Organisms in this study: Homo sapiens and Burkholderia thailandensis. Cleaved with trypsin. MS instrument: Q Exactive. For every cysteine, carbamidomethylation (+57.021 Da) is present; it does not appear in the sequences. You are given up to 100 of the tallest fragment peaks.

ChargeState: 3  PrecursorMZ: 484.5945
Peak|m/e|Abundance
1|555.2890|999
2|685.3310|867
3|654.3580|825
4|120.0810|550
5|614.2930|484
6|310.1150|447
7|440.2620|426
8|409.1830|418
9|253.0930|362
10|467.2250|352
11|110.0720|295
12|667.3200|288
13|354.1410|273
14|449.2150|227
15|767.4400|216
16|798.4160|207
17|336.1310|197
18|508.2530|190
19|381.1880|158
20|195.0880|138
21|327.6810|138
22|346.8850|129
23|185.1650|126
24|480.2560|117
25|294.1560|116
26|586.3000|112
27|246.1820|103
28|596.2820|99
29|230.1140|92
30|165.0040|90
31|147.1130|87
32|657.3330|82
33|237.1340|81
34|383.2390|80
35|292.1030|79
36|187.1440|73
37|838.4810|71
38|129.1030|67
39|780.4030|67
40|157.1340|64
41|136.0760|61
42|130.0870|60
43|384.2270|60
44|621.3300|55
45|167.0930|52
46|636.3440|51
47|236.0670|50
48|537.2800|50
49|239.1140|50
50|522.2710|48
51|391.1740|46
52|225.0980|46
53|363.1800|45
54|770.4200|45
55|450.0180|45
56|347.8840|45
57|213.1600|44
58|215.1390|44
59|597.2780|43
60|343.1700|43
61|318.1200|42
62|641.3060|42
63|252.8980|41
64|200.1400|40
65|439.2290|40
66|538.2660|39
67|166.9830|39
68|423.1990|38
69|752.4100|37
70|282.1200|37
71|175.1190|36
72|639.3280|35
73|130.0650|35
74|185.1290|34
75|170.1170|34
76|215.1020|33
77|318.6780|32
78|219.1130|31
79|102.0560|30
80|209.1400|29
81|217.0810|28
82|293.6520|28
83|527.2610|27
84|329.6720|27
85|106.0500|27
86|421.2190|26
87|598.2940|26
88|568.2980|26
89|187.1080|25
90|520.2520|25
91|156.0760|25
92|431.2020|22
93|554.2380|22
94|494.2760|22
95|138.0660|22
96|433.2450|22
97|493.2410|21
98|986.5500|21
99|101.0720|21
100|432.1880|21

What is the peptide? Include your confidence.
DHTLFALVDGHVK, 99%

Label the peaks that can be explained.
147.1130	y1
246.1820	y2
383.2390	y3
440.2620	y4
555.2890	y5
654.3580	y6
327.6810	y6^2+
767.4400	y7
384.2270	y7^2+
838.4810	y8
253.0930	b2
354.1410	b3
467.2250	b4
614.2930	b5
685.3310	b6
343.1700	b6^2+
798.4160	b7
129.1030	y1-18
130.0870	y1-17
537.2800	y5-18
538.2660	y5-17
636.3440	y6-18
318.6780	y6-18^2+
336.1310	b3-18
449.2150	b4-18
596.2820	b5-18
667.3200	b6-18
780.4030	b7-18
225.0980	a2
439.2290	a4
586.3000	a5
657.3330	a6
770.4200	a7
157.1340	internal AL-28
167.0930	internal GH-28
185.1290	internal AL
185.1650	internal LV-28
187.1080	internal VD-28
187.1440	internal TL-28
195.0880	internal GH
209.1400	internal HV-28
213.1600	internal LV
215.1020	internal VD
215.1390	internal TL
219.1130	internal FA
237.1340	internal HV
239.1140	internal HT
294.1560	internal GHV
310.1150	internal DGH
409.1830	internal VDGH
433.2450	internal TLFA
110.0720	immonium H
120.0810	immonium F

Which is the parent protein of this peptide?
Large ribosomal subunit protein bL27 (rpmA, Q2SZG1, Burkholderia thailandensis), residues 56 to 68.

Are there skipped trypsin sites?
None.

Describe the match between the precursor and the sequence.
A theoretical m/z of 484.5929 puts the error at +3.3 ppm.

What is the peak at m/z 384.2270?
The ion y7^2+ gives the peak at m/z 384.2270; it corresponds to the last 7 residues (LVDGHVK), charge 2+.